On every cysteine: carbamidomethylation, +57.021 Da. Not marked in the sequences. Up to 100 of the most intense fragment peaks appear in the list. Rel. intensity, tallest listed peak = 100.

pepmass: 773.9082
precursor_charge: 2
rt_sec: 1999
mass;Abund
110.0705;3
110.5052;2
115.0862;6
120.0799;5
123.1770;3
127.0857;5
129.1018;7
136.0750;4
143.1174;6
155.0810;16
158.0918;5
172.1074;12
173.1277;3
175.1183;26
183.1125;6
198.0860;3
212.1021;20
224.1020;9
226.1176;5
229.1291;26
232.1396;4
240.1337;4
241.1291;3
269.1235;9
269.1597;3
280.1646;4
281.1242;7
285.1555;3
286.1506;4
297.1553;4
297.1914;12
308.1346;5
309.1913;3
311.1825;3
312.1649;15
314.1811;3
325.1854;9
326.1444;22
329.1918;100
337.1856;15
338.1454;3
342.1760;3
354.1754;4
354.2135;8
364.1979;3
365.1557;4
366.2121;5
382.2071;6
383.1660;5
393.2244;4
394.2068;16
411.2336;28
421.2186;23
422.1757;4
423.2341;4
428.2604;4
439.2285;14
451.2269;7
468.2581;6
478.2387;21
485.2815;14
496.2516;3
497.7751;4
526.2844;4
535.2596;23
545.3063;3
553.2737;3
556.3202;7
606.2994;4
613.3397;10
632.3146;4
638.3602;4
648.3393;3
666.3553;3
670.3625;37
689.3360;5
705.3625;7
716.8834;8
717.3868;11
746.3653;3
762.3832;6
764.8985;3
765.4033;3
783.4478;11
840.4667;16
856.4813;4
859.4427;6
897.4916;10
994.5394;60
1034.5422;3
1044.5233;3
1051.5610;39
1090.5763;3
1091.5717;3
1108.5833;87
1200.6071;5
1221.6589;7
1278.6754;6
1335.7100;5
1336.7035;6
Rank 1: GGPGGLGGPGGLGGAGVPGR (confident)
Modifications: none
Formula: C65H107N23O21
Theoretical neutral mass: 1545.8012 Da
Explained intensity: 73%
Backbone bonds with an ion: 18 of 19
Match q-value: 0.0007
Observed mass: 1545.802 Da
Termini: one end was not made by the enzyme
Residues whose order the peaks leave open: none
Matched peaks:
175.1183  y1+ +R
232.1396  y2+ +G
329.1918  y3+ +P
428.2604  y4+ +V
485.2815  y5+ +G
556.3202  y6+ +A
613.3397  y7+ +G
670.3625  y8+ +G
783.4478  y9+ +L
840.4667  y10+ +G
897.4916  y11+ +G
994.5394  y12+ +P
497.7751  y12++
1051.5610  y13+ +G
526.2844  y13++
1108.5833  y14+ +G
1221.6589  y15+ +L
1335.7100  y17+ +GG
716.8834  y18++ +P
212.1021  b3+ +GGP
269.1235  b4+ +G
326.1444  b5+ +G
439.2285  b6+ +L
496.2516  b7+ +G
553.2737  b8+ +G
158.0918  y1-NH3+
311.1825  y3-H2O+
312.1649  y3-NH3+
411.2336  y4-NH3+
468.2581  y5-NH3+
1034.5422  y13-NH3+
308.1346  b5-H2O+
421.2186  b6-H2O+
478.2387  b7-H2O+
535.2596  b8-H2O+
632.3146  b9-H2O+
689.3360  b10-H2O+
859.4427  b12-H2O+
1044.5233  b15-H2O+
1200.6071  b17-H2O+
241.1291  a4+
764.8985  precursor-H2O++
127.0857  GP-CO internal
155.0810  GP internal
285.1555  GGLG internal
325.1854  PGGL internal
382.2071  PGGLG internal
717.3868  y18++ iso1
765.4033  precursor-H2O++ iso1
1336.7035  y17+ iso1

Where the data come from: Sample conditions: genotype: wild type. Protease: trypsin. MS/MS fragmentation: HCD.